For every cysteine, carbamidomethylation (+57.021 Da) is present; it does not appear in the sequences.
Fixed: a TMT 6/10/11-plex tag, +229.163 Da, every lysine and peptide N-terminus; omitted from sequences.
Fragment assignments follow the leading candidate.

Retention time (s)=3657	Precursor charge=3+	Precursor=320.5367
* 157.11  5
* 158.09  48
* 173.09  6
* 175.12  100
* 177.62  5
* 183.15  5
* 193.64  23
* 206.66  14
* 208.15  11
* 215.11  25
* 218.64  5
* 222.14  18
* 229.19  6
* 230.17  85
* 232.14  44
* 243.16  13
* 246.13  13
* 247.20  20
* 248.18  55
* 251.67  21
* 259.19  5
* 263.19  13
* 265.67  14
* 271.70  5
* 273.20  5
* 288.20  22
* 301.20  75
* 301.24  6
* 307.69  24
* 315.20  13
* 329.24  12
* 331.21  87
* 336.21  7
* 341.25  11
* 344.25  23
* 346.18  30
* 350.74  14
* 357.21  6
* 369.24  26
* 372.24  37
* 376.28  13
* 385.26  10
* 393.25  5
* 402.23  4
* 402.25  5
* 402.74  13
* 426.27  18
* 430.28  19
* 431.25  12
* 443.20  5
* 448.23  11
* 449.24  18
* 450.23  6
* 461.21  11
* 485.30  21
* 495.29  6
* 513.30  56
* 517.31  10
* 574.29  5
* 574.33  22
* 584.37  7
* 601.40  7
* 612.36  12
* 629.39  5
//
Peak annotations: y1 = 175.12, y3 = 331.21, intact tag = 230.17, b3-17 = 513.30, y1-17 = 158.09, y2 = 232.14, y2-17 = 215.11, b1^2+ = 193.64, y6 = 574.33, y4 = 430.28, b2-17 = 426.27, b3^2+ = 265.67, b4^2+ = 315.20, b4-17 = 612.36, y5 = 517.31, a4 = 601.40, b6^2+ = 393.25, b4 = 629.39, y1-18 = 157.11
Candidate: RGSVVGR - 0.99
Modified residues: only the fixed ones
Elemental formula: C37[13C]4H75N14[15N]O11
Precursor mass error: +0.8 ppm
Bonds covered: 6 of 6
Protein: Sorting nexin-33 (SNX33, Q8WV41)
Species: Homo sapiens
Precursor neutral mass: 958.588 Da
Order not shown by the fragments: none

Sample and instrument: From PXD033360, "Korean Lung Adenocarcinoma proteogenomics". The biological material was derived from Homo sapiens. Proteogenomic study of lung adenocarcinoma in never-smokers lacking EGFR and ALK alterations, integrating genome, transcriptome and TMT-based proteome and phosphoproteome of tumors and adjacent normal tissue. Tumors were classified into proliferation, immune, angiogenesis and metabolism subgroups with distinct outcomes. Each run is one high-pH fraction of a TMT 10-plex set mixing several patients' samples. Recorded for this sample: material: lung tissue; clinical group: never-smoker lung adenocarcinoma without EGFR or ALK alteration; extract: tryptic peptides, high-pH reversed-phase fraction, global proteome; fraction: 11. The peptides result from digestion with trypsin. Fragmentation by HCD; spectra measured on Q Exactive.